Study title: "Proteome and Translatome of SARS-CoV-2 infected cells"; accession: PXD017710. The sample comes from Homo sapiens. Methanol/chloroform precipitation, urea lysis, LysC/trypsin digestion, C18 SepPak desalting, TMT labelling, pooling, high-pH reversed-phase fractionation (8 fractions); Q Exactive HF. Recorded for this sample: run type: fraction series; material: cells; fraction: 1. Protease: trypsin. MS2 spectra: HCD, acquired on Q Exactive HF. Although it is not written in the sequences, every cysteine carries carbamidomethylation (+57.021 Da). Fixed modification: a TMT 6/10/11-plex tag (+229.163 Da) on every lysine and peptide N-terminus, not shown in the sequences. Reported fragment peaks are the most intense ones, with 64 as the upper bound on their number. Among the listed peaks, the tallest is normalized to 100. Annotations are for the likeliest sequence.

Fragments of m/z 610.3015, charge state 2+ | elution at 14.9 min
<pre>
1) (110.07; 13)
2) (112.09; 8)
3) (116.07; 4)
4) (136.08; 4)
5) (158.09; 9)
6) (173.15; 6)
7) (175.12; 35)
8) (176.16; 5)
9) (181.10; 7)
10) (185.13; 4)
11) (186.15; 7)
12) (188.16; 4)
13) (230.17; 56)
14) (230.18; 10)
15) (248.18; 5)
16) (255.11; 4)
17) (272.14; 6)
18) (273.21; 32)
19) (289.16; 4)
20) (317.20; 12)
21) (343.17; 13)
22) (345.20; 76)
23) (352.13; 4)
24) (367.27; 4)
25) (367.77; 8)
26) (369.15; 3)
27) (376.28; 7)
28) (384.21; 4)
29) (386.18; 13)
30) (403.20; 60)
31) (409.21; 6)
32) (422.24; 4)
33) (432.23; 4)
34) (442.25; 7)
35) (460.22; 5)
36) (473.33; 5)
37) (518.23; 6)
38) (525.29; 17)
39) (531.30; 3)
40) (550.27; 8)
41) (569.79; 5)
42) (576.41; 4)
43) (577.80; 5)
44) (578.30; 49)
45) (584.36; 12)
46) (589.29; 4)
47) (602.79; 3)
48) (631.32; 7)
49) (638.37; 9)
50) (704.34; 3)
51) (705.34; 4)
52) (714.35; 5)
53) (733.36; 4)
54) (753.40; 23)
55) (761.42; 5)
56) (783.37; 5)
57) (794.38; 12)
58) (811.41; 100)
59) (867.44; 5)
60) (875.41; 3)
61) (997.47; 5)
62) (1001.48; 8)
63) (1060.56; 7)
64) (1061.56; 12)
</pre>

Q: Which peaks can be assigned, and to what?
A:
mz,ion
112.09,immonium R-17
158.09,y1-17
175.12,y1
230.17,cleaved tag
272.14,y2-17
289.16,y2
317.20,a1
345.20,b1
386.18,y3-17
403.20,y3
442.25,b2
518.23,y4
525.29,b3-64
578.30,precursor-64^2+
589.29,b3
631.32,y5
638.37,b4-64
714.35,y6-64
753.40,b5-64
811.41,y7-64
867.44,b6-64
875.41,y7

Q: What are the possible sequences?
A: DPM[Oxidation]IDNNR
Posterior probability: 99%